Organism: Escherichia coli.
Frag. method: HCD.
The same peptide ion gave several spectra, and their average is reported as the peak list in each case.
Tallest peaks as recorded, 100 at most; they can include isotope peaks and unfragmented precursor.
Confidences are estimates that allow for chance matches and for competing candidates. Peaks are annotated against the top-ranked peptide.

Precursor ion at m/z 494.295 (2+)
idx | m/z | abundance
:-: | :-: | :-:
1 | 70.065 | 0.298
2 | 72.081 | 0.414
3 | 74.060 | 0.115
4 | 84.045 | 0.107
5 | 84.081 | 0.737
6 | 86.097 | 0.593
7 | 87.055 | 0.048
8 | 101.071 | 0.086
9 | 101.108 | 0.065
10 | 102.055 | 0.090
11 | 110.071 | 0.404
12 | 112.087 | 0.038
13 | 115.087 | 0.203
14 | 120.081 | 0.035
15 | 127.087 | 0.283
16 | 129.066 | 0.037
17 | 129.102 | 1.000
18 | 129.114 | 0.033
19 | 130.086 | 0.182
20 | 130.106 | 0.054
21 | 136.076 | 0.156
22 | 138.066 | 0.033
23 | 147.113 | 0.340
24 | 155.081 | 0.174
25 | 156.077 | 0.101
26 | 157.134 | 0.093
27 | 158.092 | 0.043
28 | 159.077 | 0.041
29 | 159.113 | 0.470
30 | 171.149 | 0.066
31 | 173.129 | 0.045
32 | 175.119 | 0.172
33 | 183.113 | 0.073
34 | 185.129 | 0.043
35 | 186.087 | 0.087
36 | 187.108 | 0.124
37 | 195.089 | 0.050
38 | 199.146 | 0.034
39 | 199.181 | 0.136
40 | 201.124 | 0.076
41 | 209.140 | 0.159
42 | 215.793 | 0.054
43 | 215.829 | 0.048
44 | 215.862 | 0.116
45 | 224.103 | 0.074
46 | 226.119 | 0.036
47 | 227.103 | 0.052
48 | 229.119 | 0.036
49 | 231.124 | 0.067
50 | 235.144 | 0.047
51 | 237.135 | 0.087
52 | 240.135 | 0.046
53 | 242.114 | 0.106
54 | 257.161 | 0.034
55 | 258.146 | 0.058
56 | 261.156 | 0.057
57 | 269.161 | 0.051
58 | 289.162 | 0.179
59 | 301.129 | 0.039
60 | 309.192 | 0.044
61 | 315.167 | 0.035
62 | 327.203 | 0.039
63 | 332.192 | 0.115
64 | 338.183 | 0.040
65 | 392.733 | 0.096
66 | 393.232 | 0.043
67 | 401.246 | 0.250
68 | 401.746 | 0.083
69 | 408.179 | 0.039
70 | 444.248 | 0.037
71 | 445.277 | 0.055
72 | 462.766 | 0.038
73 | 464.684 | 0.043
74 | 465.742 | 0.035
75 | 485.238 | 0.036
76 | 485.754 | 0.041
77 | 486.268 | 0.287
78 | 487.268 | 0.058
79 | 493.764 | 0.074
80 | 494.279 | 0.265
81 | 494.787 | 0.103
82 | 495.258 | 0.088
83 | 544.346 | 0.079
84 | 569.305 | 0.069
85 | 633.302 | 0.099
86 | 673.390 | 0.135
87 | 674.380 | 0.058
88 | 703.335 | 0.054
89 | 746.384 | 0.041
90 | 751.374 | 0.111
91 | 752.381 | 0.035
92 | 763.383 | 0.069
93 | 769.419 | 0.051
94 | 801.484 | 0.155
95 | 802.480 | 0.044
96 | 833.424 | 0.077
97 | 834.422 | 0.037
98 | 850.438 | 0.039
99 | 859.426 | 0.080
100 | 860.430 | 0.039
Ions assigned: 147.11 is y(1); 332.19 is y(3); 445.28 is y(4); 544.35 is y(5); 673.39 is y(6); 801.48 is y(7); 401.25 is y(7)++; 187.11 is b(2); 444.25 is b(4); 129.10 is y(1)-H2O; 130.09 is y(1)-NH3; 257.16 is y(2)-H2O; 258.15 is y(2)-NH3; 315.17 is y(3)-NH3; 392.73 is y(7)-NH3++; 159.11 is a(2); 72.08 is immonium V; 84.05 is immonium E-H2O; 84.08 is immonium K-NH3; 86.10 is immonium L/I; 101.07 is immonium Q; 101.11 is immonium K; 102.06 is immonium E; 130.11 is y(1)-H2O iso1; 393.23 is y(7)-NH3++ iso1; 401.75 is y(7)++ iso1; 802.48 is y(7) iso1
Putative peptide: SVKEVIGQK
Confidence: confident, 99%
Other possibilities: none found
Modifications: none
Calculated mass: 986.5760 Da
Share of listed intensity explained: 47%
Backbone bonds with an ion: 6 of 8